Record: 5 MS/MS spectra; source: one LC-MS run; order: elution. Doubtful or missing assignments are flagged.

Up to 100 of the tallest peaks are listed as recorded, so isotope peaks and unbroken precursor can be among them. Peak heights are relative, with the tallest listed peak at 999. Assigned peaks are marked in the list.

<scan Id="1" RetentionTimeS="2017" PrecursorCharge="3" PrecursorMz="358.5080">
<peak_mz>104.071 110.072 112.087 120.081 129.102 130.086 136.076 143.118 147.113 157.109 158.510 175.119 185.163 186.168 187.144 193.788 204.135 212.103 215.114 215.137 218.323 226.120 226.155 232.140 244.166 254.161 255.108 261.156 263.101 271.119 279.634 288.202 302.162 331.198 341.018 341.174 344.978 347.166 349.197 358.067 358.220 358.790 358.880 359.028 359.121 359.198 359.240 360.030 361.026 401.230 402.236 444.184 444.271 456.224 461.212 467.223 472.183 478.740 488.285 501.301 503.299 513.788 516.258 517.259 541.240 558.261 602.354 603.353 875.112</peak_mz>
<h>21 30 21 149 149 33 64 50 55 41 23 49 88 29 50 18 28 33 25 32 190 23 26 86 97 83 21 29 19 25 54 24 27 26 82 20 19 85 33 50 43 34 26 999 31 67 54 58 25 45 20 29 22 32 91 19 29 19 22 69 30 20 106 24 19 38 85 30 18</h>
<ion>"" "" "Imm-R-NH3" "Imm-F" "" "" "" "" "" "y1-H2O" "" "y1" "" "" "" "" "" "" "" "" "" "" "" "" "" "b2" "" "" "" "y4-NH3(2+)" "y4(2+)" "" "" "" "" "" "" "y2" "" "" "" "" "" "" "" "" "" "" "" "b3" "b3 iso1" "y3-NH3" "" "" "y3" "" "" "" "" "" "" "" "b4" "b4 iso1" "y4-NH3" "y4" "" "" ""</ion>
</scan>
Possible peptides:
* RPFDPND(+57.02)R, probability 40%
Neutral mass: 1072.502 Da

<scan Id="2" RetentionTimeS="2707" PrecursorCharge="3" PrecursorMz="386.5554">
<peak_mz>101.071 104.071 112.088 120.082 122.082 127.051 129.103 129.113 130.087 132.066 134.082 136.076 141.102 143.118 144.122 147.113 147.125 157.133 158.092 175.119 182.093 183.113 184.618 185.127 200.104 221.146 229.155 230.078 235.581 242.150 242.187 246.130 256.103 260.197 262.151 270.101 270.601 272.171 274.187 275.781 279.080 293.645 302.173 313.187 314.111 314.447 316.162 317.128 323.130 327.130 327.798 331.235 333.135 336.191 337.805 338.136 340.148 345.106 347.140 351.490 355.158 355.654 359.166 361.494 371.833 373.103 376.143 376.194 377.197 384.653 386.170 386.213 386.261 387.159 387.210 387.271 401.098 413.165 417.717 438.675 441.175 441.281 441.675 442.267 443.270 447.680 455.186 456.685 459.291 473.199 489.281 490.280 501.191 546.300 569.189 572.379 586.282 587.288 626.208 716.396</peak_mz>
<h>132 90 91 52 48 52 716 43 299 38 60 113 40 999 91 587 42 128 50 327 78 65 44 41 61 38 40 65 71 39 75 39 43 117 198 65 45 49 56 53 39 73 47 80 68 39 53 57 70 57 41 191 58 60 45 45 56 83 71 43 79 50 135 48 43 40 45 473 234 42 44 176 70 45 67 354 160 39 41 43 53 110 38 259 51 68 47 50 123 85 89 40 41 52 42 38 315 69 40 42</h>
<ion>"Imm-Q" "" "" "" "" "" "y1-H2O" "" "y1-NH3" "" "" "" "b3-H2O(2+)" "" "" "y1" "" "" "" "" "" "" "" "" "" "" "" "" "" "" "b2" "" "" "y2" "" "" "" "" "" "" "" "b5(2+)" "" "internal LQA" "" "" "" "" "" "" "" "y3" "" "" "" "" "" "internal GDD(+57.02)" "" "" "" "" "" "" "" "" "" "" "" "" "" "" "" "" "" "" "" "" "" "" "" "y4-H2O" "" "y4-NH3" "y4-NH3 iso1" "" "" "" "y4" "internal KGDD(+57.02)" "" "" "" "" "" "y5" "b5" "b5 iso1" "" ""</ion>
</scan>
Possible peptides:
* LKGDD(+57.02)LQAIK, probability 30%
* LKGD(+57.02)DLQAIK, probability 25%
* (+57.02)-LKGDDLQAIK, probability 15%
Neutral mass: 1156.644 Da

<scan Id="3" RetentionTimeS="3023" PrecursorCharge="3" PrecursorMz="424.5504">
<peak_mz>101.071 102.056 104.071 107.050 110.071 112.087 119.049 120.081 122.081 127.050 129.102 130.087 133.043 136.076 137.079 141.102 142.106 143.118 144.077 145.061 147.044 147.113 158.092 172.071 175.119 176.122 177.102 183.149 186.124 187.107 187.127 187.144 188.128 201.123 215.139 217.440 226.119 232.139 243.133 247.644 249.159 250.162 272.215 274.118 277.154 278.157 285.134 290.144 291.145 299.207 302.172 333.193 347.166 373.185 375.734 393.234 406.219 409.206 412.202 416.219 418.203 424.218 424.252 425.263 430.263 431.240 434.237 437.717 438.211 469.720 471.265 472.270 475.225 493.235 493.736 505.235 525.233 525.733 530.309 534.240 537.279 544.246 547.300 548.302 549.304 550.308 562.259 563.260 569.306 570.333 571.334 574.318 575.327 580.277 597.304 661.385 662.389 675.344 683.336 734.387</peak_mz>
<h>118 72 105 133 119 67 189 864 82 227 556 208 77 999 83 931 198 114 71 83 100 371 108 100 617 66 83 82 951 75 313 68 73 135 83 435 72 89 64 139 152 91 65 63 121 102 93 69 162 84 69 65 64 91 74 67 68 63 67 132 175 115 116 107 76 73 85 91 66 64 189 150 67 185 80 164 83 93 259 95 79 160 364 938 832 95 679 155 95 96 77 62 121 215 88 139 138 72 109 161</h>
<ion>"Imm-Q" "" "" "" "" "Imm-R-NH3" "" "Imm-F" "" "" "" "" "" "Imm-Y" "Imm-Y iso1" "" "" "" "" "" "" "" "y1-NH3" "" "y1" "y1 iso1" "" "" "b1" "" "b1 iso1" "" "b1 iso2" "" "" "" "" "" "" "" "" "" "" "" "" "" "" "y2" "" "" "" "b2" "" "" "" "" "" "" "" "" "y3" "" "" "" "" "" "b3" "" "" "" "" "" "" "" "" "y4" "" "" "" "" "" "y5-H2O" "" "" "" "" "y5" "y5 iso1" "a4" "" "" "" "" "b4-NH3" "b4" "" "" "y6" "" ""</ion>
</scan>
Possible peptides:
* (+57.02)-KFTYLGSQDR, probability 80%
* K(+57.02)FTYLGSQDR, probability 10%
Neutral mass: 1270.629 Da

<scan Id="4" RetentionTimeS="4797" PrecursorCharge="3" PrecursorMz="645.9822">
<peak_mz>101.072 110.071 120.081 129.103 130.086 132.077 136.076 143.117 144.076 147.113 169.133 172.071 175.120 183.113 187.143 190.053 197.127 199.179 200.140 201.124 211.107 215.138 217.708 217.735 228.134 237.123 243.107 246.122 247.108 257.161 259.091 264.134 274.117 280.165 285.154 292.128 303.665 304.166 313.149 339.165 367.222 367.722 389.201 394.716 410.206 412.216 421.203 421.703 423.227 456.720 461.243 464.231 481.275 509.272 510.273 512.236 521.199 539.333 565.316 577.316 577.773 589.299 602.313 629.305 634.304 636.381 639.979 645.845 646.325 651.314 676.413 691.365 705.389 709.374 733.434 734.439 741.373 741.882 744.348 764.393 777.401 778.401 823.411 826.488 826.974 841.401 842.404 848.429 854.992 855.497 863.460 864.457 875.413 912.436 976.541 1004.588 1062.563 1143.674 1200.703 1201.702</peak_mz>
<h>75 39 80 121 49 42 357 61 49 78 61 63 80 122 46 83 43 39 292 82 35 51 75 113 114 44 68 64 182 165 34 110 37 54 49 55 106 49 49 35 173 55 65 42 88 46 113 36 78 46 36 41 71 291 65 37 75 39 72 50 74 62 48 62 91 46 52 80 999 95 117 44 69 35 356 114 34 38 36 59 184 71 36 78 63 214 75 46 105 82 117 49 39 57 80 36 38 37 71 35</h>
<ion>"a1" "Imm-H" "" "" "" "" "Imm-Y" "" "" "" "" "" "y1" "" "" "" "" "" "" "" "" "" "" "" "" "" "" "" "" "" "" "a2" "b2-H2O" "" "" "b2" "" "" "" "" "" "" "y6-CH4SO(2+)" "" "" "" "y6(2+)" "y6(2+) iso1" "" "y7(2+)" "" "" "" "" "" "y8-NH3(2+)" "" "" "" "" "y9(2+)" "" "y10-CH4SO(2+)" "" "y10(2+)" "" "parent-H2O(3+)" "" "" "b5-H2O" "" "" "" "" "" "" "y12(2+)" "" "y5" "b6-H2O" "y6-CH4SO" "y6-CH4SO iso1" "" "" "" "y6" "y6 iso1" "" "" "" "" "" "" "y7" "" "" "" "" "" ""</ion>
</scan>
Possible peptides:
* QYYTLLNQAPDM(+15.99)LH(+57.02)R, probability 50%
* QYYTLLNQAPD(+57.02)M(+15.99)LHR, probability 25%
Neutral mass: 1934.925 Da

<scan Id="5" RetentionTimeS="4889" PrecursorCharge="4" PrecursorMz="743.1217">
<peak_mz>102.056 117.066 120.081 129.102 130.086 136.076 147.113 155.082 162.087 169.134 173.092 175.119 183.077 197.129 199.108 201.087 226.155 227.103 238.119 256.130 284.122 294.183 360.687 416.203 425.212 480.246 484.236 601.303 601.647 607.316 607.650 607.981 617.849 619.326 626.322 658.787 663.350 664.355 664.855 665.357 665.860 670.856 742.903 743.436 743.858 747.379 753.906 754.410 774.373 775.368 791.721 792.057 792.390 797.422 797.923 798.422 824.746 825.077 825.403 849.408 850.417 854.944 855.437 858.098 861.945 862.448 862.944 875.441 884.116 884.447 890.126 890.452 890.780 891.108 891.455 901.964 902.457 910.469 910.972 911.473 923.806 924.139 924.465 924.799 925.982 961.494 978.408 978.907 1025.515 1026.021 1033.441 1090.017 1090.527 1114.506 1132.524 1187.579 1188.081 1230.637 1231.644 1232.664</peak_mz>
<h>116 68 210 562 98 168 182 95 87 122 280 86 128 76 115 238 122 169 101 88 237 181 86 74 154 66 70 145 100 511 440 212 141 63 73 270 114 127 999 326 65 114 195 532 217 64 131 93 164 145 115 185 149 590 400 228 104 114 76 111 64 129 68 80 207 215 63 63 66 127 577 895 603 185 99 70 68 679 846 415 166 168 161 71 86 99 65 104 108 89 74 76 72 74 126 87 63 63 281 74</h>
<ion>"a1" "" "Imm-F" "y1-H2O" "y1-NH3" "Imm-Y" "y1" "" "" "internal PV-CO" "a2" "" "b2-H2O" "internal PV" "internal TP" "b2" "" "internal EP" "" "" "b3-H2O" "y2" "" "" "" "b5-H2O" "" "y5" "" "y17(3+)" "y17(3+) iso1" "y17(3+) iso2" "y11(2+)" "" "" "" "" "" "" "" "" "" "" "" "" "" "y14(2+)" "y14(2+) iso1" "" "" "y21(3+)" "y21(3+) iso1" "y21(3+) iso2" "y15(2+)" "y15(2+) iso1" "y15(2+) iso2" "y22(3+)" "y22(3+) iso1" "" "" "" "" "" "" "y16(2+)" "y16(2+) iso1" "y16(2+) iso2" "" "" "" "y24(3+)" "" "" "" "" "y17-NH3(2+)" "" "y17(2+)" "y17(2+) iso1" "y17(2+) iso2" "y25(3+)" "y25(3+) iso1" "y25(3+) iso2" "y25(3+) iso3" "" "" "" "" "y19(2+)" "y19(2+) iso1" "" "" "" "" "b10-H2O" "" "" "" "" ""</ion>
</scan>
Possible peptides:
* EATPVVH(+57.02)ETEPESGSQPRPAVLSGYFK, probability 55%
* EATPVVHE(+57.02)TEPESGSQPRPAVLSGYFK, probability 15%
Neutral mass: 2968.458 Da

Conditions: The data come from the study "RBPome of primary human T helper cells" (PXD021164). Organism of origin: Homo sapiens. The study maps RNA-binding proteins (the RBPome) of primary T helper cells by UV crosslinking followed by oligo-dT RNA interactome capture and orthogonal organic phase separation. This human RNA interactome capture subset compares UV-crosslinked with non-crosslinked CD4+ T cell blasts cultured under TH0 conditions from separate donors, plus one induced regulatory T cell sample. Sample conditions: material: CD4+ T helper cells (TH0 culture); treatment: UV crosslinking; extract: oligo-dT RNA interactome capture eluate, RNase treated. Digestion protease: trypsin. MS/MS on Q Exactive HF, fragmentation by HCD.